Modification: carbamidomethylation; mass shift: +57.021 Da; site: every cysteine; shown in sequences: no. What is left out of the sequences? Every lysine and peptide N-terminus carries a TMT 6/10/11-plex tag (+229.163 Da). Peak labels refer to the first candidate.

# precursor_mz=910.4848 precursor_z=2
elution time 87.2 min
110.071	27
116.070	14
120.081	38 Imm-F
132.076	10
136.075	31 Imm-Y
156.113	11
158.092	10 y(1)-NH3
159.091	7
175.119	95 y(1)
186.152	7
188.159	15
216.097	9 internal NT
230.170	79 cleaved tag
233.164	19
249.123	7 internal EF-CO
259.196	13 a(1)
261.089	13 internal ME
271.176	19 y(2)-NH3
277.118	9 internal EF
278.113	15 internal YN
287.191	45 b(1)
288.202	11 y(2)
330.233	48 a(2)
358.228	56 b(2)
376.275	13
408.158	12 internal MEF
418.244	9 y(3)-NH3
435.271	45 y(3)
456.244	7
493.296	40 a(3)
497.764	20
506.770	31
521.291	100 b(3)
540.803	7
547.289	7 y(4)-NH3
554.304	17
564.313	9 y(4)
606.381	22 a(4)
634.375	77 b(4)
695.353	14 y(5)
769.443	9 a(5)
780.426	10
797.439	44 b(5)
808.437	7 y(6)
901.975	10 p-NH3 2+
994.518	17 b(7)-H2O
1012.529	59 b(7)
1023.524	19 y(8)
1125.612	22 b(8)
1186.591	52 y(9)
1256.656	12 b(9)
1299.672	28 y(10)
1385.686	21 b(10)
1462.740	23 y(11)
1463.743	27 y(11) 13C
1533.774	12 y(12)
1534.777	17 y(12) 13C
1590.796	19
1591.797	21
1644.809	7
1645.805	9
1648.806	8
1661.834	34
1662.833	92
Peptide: GAYIYNTLMEFIR
Confidence: very strong, 99%
PTMs: only the fixed ones
Formula: C82[13C]4H131N18[15N]O22S
Error: +0.5 ppm
Explained intensity: 75%
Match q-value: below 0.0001
From protein: Threonine--tRNA ligase 1, cytoplasmic (Tars1, Q9D0R2)
Taxon: Mus musculus
Observed mass: 1818.955 Da
Residues whose order the peaks leave open: N6-T7

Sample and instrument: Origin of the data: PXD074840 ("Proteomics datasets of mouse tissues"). Taxon: Mus musculus. Experimental condition: strain: C57BL/6N; sex: male and female mixed in TMT set. The peptides come from proteins digested with trypsin. Fragmentation: HCD; instrument: Orbitrap Exploris 240.